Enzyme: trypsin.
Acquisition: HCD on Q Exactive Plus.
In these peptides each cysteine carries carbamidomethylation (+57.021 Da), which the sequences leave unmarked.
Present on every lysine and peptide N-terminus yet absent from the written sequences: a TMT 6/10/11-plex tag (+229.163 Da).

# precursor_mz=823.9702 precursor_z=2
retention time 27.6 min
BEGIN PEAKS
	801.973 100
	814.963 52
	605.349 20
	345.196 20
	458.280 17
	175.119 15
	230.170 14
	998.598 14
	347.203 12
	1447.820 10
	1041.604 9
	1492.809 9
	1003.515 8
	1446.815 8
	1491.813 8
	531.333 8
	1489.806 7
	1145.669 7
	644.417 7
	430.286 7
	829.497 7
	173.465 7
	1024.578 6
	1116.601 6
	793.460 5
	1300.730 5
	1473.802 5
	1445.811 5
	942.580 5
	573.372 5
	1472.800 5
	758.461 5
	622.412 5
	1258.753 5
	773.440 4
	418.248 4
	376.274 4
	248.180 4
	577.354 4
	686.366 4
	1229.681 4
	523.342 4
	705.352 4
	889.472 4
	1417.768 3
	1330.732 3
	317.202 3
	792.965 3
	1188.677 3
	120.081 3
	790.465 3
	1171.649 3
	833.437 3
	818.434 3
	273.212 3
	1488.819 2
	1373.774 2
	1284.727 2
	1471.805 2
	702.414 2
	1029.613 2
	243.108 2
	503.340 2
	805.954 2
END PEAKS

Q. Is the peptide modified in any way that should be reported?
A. No.

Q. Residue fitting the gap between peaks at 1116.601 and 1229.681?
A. That is a gap of 113.080, so it matches leucine or isoleucine (L/I) (residue mass 113.084).

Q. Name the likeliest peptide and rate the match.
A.
1. STLINALSGVDTAR | 90%

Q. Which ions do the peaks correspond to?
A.
m/z 175.12: y1
m/z 347.20: y3
m/z 705.35: y7
m/z 818.43: y8
m/z 889.47: y9
m/z 1003.52: y10
m/z 1116.60: y11
m/z 1229.68: y12
m/z 1330.73: y13
m/z 317.20: b1
m/z 418.25: b2
m/z 531.33: b3
m/z 644.42: b4
m/z 758.46: b5
m/z 829.50: b6
m/z 942.58: b7
m/z 1029.61: b8
m/z 1300.73: b11
m/z 1472.80: b13
m/z 503.34: a3
m/z 814.96: precursor-H2O++
m/z 230.17: tag ion
m/z 1473.80: b13 isotope

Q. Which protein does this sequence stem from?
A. EngB-type G domain-containing protein (CTHT_0043600, G0S8V9, Chaetomium thermophilum), residues 175 to 188.